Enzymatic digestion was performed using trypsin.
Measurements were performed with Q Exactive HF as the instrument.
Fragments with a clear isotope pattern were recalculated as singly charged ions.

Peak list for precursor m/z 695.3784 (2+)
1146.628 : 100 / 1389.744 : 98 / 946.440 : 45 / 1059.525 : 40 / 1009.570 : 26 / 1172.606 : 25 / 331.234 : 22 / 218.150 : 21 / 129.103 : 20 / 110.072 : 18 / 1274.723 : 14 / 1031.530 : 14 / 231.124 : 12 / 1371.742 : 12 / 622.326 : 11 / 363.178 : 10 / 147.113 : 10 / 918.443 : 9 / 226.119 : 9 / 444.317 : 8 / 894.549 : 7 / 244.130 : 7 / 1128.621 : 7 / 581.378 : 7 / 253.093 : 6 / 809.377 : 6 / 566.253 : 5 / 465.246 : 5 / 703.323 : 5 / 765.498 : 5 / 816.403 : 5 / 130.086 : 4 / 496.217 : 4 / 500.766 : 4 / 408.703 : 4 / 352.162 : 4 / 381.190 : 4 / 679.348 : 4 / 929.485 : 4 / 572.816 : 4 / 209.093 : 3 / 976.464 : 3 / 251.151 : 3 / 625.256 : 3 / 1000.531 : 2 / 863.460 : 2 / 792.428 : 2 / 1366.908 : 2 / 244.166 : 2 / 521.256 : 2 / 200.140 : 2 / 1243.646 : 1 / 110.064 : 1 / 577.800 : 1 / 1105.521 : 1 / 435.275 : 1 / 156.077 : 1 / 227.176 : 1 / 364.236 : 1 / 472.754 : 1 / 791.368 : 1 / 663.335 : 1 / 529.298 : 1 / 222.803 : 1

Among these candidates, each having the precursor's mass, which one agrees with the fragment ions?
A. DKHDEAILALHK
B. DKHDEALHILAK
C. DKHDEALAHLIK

It is B, DKHDEALHILAK. Tally of matched b and y ions: 14 for A, 20 for B and 14 for C.

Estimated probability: 99%
Peak labels: y10 1146.628; precursor 1389.744; b8 946.440; b9 1059.525; y9 1009.570; b10 1172.606; y3 331.234; y2 218.150; y1-H2O 129.103; immonium H 110.072; y11 1274.723; a9 1031.530; b11++ 622.326; b3-H2O 363.178; y1 147.113; a8 918.443; b2-H2O 226.119; y4 444.317; y8 894.549; b2 244.130; y10-H2O 1128.621; y5 581.378; int HD 253.093; b7 809.377; y7 765.498; y1-NH3 130.086; b4 496.217; b3 381.190; int LH 251.151; b5 625.256; b9-H2O++ 521.256; y2-H2O 200.140; b11 1243.646; b10-H2O++ 577.800; int ALHI 435.275; int IL 227.176; int LHI 364.236; b7-H2O 791.368